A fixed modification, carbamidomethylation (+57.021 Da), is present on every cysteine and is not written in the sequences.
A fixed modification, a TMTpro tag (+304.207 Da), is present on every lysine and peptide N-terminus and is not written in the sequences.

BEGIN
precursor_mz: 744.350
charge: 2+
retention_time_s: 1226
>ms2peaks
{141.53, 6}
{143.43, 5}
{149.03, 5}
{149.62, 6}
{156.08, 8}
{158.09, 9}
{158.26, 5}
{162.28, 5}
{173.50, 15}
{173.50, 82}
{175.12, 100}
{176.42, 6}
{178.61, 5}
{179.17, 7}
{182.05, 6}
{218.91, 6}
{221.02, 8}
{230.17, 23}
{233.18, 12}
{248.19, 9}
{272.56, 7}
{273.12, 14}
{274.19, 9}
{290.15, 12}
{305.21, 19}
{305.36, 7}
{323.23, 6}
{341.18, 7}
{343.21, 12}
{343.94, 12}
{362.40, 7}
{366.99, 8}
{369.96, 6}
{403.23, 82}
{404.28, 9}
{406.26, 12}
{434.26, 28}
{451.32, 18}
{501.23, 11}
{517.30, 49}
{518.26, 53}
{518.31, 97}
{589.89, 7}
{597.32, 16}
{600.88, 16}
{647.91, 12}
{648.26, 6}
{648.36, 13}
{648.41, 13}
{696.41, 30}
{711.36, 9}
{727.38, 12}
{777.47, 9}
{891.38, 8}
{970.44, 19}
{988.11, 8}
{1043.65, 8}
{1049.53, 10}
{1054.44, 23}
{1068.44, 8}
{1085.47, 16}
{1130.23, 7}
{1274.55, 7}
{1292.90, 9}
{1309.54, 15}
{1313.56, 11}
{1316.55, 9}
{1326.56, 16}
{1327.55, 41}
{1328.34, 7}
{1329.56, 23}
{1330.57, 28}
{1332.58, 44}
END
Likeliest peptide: EYNSGDDLDR (confidence 99%)
Modified residues: only the fixed ones | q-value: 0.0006 | Source protein: Phosphatidylinositol 4,5-bisphosphate 3-kinase catalytic subunit beta isoform (Pik3cb, Q9Z1L0) | Neutral mass: 1486.685 Da | Stretches of unproven order: S4-D6
Fragment annotation: y1 = 175.12; y2 = 290.15; y3 = 403.23; y4 = 518.26; y8 = 891.38; y9 = 1054.44; b1 = 434.26; b2 = 597.32; b3 = 711.36; b6 = 970.44; b7 = 1085.47; y1-NH3 = 158.09; y2-NH3 = 273.12; y4-NH3 = 501.23; b7-NH3 = 1068.44; a1 = 406.26; whole tag = 305.21

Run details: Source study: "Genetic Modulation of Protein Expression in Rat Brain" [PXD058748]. The specimen is from Rattus norvegicus. Sample details: material: whole brain. Digestion was done with trypsin. Acquisition details: instrument Orbitrap Fusion, fragmentation HCD.